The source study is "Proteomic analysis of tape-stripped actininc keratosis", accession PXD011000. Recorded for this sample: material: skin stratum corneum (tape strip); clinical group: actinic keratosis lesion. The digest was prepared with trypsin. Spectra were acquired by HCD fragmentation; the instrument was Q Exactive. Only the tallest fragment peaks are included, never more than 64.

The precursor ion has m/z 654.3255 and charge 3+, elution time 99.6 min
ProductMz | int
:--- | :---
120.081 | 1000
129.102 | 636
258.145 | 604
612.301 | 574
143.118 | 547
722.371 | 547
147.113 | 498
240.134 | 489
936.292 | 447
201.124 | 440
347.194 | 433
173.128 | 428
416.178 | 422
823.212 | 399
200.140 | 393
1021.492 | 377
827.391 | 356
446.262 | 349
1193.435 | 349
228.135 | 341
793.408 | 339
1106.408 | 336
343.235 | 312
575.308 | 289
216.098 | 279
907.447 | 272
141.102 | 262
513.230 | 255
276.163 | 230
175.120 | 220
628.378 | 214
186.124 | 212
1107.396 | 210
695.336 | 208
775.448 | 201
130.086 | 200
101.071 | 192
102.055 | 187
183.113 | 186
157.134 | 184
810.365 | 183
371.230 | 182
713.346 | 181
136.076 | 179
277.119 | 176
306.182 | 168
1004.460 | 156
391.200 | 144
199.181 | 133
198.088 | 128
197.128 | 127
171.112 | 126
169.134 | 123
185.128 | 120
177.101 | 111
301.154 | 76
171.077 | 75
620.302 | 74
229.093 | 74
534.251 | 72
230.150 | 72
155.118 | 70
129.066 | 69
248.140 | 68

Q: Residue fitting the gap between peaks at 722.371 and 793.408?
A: The residue mass of alanine (A) is 71.037, which matches the gap of 71.037.

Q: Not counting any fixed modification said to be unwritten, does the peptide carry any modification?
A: Yes, namely carbamidomethylation on the N-terminus.

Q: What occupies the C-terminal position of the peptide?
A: Lysine [K].

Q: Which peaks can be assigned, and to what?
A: 102.055 imm. E | 120.081 imm. F | 129.102 y1-H2O | 130.086 y1-NH3 | 143.118 int VA-CO | 147.113 y1 | 169.134 int PV-CO | 171.112 int VA | 173.128 int VT-CO | 183.113 int VT-H2O | 186.124 b1 | 197.128 int PV | 198.088 int TN-H2O | 200.140 int NL-CO | 201.124 int VT | 216.098 int TN | 228.135 int NL | 229.093 int NN | 258.145 y2-H2O | 277.119 int FE | 301.154 b2 | 347.194 y3 | 416.178 b3 | 446.262 y4 | 513.230 b4 | 575.308 y5 | 612.301 b5 | 620.302 b11(2+) | 695.336 b6-H2O | 713.346 b6 | 722.371 y6 | 793.408 y7 | 810.365 b7-NH3 | 827.391 b7 | 907.447 y8 | 1004.460 y9-NH3 | 1021.492 y9

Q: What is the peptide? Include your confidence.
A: [+57.0215]-KDDPVTNLNNAFEVAEK
Probability: 85%
Other contenders: something else, 15%

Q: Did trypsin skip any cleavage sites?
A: The peptide has 1, after K1.

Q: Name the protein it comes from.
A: Alpha-actinin-4 (ACTN4, O43707), residues 217 to 233.

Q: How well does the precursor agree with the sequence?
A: The calculated m/z is 654.3252, so the error is +0.5 ppm.

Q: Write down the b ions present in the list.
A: b1, b2, b3, b4, b5, b6, b7 and b11.